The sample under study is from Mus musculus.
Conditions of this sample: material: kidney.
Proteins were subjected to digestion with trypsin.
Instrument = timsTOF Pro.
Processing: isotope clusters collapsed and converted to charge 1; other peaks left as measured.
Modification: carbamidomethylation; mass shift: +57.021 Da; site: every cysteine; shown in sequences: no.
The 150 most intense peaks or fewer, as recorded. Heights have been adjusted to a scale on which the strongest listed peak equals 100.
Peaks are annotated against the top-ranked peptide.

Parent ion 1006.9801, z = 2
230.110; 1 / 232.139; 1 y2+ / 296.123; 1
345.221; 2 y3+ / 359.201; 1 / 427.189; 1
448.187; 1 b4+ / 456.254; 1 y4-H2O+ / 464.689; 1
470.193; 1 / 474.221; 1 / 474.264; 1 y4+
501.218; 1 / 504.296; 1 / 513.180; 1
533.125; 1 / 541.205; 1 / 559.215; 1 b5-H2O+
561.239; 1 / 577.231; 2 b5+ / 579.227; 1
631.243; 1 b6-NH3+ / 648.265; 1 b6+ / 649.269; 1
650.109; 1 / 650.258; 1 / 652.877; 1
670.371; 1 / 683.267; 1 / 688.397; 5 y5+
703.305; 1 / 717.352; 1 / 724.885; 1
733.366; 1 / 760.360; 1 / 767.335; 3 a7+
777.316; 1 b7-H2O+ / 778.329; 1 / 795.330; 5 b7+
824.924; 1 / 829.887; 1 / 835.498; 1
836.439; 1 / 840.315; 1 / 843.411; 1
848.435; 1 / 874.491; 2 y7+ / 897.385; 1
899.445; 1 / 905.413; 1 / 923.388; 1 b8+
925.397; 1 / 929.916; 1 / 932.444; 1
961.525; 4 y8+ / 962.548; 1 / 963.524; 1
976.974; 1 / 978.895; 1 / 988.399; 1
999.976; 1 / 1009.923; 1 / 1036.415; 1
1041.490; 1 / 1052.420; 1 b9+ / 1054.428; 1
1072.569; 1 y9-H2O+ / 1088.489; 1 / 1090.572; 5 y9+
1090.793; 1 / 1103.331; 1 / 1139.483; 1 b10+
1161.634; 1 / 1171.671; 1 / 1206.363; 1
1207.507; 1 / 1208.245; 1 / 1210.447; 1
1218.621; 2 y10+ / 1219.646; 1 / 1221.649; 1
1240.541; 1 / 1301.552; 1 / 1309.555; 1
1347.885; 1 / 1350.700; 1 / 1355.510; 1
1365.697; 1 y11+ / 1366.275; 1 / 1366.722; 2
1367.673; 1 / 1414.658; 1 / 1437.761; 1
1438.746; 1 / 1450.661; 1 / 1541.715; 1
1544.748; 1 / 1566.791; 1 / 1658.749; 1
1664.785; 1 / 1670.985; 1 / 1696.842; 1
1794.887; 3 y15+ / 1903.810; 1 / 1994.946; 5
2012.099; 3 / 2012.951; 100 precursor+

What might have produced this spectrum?
SMTQEAFQESSVK(+86.04)ELGR
ID confidence: fairly confident, 90%
Not ruled out: n/a